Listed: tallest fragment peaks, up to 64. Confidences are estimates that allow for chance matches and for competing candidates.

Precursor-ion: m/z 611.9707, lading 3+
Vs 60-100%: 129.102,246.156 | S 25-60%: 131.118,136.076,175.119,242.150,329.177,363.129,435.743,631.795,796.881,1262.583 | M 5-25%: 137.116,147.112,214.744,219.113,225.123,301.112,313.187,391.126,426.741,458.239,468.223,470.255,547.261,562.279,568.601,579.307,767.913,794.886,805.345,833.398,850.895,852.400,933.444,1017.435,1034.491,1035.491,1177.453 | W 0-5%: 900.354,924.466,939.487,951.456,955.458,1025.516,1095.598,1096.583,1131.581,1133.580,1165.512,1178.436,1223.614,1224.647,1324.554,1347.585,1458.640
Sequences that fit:
* IQAMKPMTKEEWDAR (99%)
Modified residues: none
Chemical formula: C79H128N22O24S2
Mass error: -0.6 ppm
Intensity explained: 43%
Bond coverage: 9 of 14
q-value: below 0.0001
Protein: ADP-ribosylation factor-like protein 6-interacting protein 4 (Arl6ip4, Q9JM93)
Residues: 158-172
Protein's organism: Mus musculus
Measured neutral mass: 1832.890 Da
Residues the ladder does not order: I1-Q2, M4-K5, P6-M7, W12-D13
Marked peaks:
* 175.119 = y1
* 225.123 = b2-NH3
* 242.150 = b2
* 246.156 = y2
* 313.187 = b3
* 458.239 = int KPMT
* 547.261 = y4
* 631.795 = y10++
* 794.886 = b13++
* 796.881 = y13++
* 805.345 = y6
* 852.400 = y14-NH3++
* 933.444 = y7
* 1034.491 = y8
* 1035.491 = y8 isotope
* 1262.583 = y10

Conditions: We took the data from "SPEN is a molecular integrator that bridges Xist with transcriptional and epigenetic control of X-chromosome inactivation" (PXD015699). In terms of species, the sample is from Mus musculus. Experimental condition: material: nuclear extract; extract: GFP-trap immunoprecipitate. Protein digestion was performed with trypsin. Spectra from Q Exactive HF-X, fragmentation method HCD.